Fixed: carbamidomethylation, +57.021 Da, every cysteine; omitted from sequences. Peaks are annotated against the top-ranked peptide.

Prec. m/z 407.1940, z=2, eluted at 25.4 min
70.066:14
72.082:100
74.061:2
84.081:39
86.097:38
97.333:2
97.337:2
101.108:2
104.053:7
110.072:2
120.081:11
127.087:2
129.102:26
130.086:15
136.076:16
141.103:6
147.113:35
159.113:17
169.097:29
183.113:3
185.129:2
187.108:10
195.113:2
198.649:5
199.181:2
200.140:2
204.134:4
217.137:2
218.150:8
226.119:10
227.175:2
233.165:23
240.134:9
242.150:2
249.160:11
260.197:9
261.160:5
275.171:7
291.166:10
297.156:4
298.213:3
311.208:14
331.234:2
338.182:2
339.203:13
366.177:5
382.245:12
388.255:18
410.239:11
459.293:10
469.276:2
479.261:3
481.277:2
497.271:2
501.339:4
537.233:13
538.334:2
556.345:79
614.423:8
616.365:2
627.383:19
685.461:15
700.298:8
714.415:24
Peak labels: 147.113 (y1 +K), 204.134 (y2 +G), 291.166 (y3 +S), 537.233 (y5 +MD), 700.298 (y6 +Y), 129.102 (y1-H2O), 130.086 (y1-NH3), 187.108 (y2-NH3), 249.160 (a2), 84.081 (imm K-NH3), 86.097 (imm L/I), 101.108 (imm K), 104.053 (imm M), 136.076 (imm Y)
Candidates, best first:
1. LYMDSGK - confident, 98%
Chemical formula: C35H56N8O12S
Calculated monoisotopic mass: 812.3738 Da
Precursor error: -0.5 ppm
Matched intensity: 31%
Backbone bonds with an ion: 5 of 6
Observed mass: 812.373 Da
Order not shown by the fragments: M3-D4
Probable co-eluting peptide: VSAPAGIAK (2+), giving 218.150 (y2), 331.234 (y3), 388.255 (y4), 459.293 (y5), 556.345 (y6), 627.383 (y7), 714.415 (y8)

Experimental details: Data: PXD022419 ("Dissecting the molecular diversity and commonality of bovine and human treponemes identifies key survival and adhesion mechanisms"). Sample conditions: organism: Treponema phagedenis; material: cell pellet. Digestion was done with trypsin. For these measurements the instrument was Q Exactive.